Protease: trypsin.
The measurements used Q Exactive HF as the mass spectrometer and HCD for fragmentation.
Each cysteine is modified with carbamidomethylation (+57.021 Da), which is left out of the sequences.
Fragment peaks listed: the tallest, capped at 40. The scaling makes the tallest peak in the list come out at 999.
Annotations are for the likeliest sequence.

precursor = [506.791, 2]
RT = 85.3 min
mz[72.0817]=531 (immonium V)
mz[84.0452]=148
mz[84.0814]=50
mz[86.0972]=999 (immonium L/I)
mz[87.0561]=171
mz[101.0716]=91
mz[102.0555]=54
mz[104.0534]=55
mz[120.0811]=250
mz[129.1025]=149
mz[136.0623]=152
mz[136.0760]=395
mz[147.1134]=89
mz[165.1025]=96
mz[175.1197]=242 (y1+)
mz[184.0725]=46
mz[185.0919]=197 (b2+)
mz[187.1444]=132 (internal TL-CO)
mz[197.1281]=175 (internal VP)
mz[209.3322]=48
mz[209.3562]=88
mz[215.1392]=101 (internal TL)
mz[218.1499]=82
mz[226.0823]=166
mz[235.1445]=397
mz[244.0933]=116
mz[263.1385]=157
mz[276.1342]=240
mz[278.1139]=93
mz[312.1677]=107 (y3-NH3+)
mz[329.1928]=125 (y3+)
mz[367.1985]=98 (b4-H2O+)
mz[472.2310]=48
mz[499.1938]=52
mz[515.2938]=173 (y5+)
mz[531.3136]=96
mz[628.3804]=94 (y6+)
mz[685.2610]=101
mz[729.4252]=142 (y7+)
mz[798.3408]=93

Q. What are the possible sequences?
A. [Acetyl]-AAVTLSVPGR
P(correct): 99%

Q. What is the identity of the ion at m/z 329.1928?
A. What appears at m/z 329.1928 is y3+, namely the last 3 residues (PGR), charge 1+.